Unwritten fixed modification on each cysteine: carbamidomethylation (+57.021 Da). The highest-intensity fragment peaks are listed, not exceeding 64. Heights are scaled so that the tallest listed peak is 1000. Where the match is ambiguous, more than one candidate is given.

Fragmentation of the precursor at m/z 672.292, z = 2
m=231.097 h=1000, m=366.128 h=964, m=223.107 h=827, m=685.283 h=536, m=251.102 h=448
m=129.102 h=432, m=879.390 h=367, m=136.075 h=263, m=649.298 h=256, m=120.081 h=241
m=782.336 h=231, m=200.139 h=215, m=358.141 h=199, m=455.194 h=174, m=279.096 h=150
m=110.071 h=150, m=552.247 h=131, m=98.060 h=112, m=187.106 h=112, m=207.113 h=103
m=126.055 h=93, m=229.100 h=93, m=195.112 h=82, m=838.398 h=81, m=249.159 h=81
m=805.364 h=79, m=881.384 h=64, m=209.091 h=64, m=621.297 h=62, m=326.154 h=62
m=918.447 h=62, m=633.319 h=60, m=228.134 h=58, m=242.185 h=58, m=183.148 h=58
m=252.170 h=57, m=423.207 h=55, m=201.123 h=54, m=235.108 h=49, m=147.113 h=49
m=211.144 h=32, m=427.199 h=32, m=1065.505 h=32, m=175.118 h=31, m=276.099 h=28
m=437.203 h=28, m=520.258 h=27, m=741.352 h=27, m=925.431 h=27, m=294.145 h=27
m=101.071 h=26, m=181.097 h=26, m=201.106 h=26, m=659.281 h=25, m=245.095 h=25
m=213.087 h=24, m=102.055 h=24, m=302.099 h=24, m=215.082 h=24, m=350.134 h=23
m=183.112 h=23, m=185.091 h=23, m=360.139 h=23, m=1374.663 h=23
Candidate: SYDVPPPPMEPD - 99%
Mods: none; Backbone bonds with an ion: 7 of 11; Measured neutral mass: 1342.569 Da; Cleavage: one end was not made by the enzyme; Residues whose order the peaks leave open: S1-Y2, P7-M9, P11-D12
Interpreted peaks: 231.097: y2+ +PD, 360.139: y3+ +E, 685.283: y6+ +PPM, 782.336: y7+ +P, 879.390: y8+ +P, 251.102: b2+ +SY, 366.128: b3+ +D, 213.087: y2-H2O+, 223.107: a2+, 195.112: int(PP), 201.106: int(PM-CO), 229.100: int(PM), 279.096: int(YD), 326.154: int(PPM), 358.141: int(PME), 423.207: int(PPPM), 455.194: int(PPME), 520.258: int(PPPPM), 552.247: int(PPPME), 649.298: int(PPPPME), 102.055: imm E, 136.075: imm Y

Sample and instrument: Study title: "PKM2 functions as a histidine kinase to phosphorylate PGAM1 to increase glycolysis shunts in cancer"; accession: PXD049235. Sample from Homo sapiens. Experimental condition: strain: A549; material: cells; extract: PGAM1 immunoprecipitate, in-gel digest. Proteolysis: trypsin. Mass spectrometer: Q Exactive HF. Fragmentation method: HCD.